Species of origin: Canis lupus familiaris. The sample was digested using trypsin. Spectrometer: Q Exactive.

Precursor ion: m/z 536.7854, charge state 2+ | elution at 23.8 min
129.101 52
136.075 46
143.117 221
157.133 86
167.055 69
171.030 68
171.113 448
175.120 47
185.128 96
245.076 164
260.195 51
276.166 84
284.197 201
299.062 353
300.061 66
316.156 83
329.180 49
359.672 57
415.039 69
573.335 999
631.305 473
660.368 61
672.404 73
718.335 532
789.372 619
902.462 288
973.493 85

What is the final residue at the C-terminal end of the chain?
Arginine (R).

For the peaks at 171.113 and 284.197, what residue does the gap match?
A difference of 113.084 is observed; it matches leucine or isoleucine (L/I), residue mass 113.084.

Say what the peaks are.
{"143.117": "a2", "157.133": "AL-CO internal", "171.113": "b2", "175.120": "y1", "185.128": "AL internal", "276.166": "y2", "284.197": "b3", "316.156": "y5^2", "359.672": "y6^2", "631.305": "y5", "718.335": "y6", "789.372": "y7", "902.462": "y8", "973.493": "y9"}

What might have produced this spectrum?
VALASPEETR (99%)

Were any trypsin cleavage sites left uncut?
None present.

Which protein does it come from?
Vasorin (VASN, A0A8C0RCN8), residues 317 to 326.

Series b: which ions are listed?
b2 and b3.